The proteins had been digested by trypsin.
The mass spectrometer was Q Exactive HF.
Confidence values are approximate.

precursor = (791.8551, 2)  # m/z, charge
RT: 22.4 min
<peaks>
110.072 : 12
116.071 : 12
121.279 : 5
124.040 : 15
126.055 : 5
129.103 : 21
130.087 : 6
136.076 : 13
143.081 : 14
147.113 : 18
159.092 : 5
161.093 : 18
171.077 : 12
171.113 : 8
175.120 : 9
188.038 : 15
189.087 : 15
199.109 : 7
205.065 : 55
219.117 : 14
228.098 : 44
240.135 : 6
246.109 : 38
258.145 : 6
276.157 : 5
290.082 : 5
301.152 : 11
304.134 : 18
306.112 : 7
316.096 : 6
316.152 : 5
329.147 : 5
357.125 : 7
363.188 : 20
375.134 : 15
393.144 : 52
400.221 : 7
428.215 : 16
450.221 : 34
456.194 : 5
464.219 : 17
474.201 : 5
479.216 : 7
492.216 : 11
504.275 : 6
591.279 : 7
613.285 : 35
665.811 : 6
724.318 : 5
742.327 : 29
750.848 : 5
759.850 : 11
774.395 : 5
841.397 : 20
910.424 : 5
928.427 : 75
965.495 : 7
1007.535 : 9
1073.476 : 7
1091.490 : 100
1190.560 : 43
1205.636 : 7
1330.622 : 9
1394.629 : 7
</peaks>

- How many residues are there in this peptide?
  Its length is 14 residues.

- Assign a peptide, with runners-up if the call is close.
  STGM[+15.9949]VYSVEYSSEK [0.99]

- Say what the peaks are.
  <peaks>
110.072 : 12 n/a
116.071 : 12 n/a
121.279 : 5 n/a
124.040 : 15 n/a
126.055 : 5 n/a
129.103 : 21 y1-H2O+
130.087 : 6 y1-NH3+
136.076 : 13 Y immonium
143.081 : 14 n/a
147.113 : 18 y1+
159.092 : 5 n/a
161.093 : 18 a2+
171.077 : 12 b2-H2O+
171.113 : 8 n/a
175.120 : 9 n/a
188.038 : 15 n/a
189.087 : 15 b2+
199.109 : 7 n/a
205.065 : 55 GM[+15.9949] internal
219.117 : 14 n/a
228.098 : 44 b3-H2O+
240.135 : 6 n/a
246.109 : 38 b3+
258.145 : 6 y2-H2O+
276.157 : 5 y2+
290.082 : 5 n/a
301.152 : 11 n/a
304.134 : 18 GM[+15.9949]V internal
306.112 : 7 TGM[+15.9949] internal
316.096 : 6 n/a
316.152 : 5 SVE internal
329.147 : 5 b4-CH4SO+
357.125 : 7 n/a
363.188 : 20 y3+
375.134 : 15 b4-H2O+
393.144 : 52 b4+
400.221 : 7 n/a
428.215 : 16 b5-CH4SO+
450.221 : 34 y4+
456.194 : 5 n/a
464.219 : 17 a5+
474.201 : 5 b5-H2O+
479.216 : 7 YSVE internal
492.216 : 11 b5+
504.275 : 6 n/a
591.279 : 7 b6-CH4SO+
613.285 : 35 y5+
665.811 : 6 n/a
724.318 : 5 y6-H2O+
742.327 : 29 y6+
750.848 : 5 n/a
759.850 : 11 parent-CH4SO++
774.395 : 5 n/a
841.397 : 20 y7+
910.424 : 5 y8-H2O+
928.427 : 75 y8+
965.495 : 7 n/a
1007.535 : 9 n/a
1073.476 : 7 y9-H2O+
1091.490 : 100 y9+
1190.560 : 43 y10+
1205.636 : 7 n/a
1330.622 : 9 y12-CH4SO+
1394.629 : 7 y12+
</peaks>

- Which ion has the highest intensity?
  mz=1091.490; ion=y9+; description=the last 9 residues (YSVEYSSEK), charge 1+

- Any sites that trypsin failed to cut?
  No missed cleavages.

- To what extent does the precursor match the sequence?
  The theoretical value, m/z 791.8507, yields a relative error of +5.6 ppm.